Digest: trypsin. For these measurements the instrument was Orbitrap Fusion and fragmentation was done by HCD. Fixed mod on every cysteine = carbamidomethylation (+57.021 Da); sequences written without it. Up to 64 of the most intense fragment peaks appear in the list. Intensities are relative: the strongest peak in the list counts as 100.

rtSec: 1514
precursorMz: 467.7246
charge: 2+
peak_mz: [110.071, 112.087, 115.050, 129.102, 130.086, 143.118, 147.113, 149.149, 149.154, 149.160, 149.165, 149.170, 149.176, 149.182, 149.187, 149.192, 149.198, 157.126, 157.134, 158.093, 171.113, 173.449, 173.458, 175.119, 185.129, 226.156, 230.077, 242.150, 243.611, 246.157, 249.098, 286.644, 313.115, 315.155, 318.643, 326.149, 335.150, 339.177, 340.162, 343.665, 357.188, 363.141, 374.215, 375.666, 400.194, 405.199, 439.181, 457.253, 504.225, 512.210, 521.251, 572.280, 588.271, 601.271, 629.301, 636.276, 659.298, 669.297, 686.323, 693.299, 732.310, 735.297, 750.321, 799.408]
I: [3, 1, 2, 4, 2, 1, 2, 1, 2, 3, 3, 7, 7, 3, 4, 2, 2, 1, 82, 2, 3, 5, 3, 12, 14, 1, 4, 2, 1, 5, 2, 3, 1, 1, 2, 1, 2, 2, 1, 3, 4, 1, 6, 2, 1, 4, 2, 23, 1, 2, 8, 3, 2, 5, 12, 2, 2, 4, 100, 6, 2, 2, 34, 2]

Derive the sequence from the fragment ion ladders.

In neutral form, the 2+ precursor at m/z 467.7246 has a mass of 933.435 Da.

y ions in order from the C-terminus, measured from water plus a proton (19.018):
y1 175.119: +156.101 = R
y2 246.157: +71.038 = A
y3 374.215: +128.058 = Q
y4 521.251: +147.036 = M(+15.99)
y5 636.276: +115.025 = D
y6 693.299: +57.023 = G
y7 750.321: +57.022 = G
What remains between the final y ion and the whole peptide (MH+)? 184.12 = perhaps A + L/I (order unknown)

For the b series, read from the N-terminus and start from a proton (1.007):
b2 185.129: +184.122 = perhaps A + L/I (order unknown)
b3 242.150: +57.021 = G

Partial sequence: {184.122}GGDM(+15.99)QAR.

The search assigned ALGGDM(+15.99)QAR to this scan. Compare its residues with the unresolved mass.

AL accounts for the 184.122 gap (calc. 184.121).
The peptide's calculated mass is 933.434 Da.

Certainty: 0.99
Fragment annotation: immonium R-NH3 112.087; internal GG 115.050; internal LG-CO 143.118; a2 157.134; y1-NH3 158.093; internal LG 171.113; y1 175.119; b2 185.129; internal GGD 230.077; b3 242.150; y2 246.157; y5-CH4SO++ 286.644; y5++ 318.643; y7-CH4SO++ 343.665; y3-NH3 357.188; y3 374.215; y7++ 375.666; y4-CH4SO 457.253; y4-NH3 504.225; y4 521.251; y5-CH4SO 572.280; y6-CH4SO 629.301; y5 636.276; y7-CH4SO 686.323; y6 693.299; y7-H2O 732.310; y7 750.321; y8-CH4SO 799.408